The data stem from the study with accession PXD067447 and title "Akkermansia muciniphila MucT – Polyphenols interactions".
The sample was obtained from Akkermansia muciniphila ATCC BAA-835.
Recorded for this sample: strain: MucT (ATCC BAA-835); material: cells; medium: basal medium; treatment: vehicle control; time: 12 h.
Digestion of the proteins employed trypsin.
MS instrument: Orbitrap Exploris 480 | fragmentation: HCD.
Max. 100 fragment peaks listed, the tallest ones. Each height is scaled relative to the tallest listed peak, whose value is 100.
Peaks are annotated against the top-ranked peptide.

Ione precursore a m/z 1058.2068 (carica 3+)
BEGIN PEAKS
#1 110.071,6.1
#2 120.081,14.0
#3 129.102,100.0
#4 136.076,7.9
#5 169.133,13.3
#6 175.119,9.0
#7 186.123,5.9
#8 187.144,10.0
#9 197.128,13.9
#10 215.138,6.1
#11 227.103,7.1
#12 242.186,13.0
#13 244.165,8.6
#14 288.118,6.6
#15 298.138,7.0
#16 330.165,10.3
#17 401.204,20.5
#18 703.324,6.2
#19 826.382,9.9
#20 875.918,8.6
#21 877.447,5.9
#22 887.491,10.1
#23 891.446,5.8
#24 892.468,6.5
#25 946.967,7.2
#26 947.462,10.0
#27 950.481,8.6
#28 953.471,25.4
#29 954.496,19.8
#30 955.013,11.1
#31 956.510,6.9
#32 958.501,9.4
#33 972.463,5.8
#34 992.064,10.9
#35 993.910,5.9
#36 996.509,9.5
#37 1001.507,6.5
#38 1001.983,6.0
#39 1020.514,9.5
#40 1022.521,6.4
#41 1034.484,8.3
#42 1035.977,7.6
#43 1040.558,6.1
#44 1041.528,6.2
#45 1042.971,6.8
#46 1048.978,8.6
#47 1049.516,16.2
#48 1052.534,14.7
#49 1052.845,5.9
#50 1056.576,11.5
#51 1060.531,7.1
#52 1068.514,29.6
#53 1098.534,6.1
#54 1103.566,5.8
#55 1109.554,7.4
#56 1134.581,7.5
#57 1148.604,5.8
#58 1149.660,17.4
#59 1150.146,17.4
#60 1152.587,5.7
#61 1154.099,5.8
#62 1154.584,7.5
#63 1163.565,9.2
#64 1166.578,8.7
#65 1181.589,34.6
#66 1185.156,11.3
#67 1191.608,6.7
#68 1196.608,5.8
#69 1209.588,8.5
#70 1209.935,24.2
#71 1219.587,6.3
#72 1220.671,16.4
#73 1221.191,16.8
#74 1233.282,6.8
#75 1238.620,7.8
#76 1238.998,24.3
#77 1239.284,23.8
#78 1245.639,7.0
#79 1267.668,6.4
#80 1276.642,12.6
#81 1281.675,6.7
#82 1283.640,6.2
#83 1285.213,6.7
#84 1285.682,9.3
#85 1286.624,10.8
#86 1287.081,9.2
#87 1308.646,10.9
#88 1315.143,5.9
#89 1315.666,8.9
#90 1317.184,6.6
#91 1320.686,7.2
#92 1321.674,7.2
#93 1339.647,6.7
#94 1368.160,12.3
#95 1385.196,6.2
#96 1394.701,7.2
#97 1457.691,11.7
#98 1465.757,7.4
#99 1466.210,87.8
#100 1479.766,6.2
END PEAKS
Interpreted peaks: 1466.21 = y25++ | 1181.59 = y9 | 1068.51 = y8 | 953.47 = y7 | 1052.53 = precursor-NH3+++ | 120.08 = F immonium | 242.19 = b2 | 1368.16 = y23++ | 1457.69 = y25-NH3++ | 1286.62 = y22++ | 947.46 = b17++ isotope | 1020.51 = y26+++ | 996.51 = b18++ | 1163.57 = y20++ | 175.12 = y1 | 136.08 = Y immonium | 946.97 = b17++ | 1394.70 = y11
Candidates, best first:
  LKPVYFVMRDASAANDNVIDNFEQIFR [high]
Mods: none
Theoretical neutral mass: 3171.5812 Da
Mass error: +5.5 ppm
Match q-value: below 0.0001
Protein match: site-specific DNA-methyltransferase (adenine-specific) (Amuc_1521, B2ULF5)
Protein's organism: Akkermansia muciniphila
Precursor neutral mass: 3171.599 Da
Order taken from the database: P3-V4, F6-V7, M8-D16, N21-F26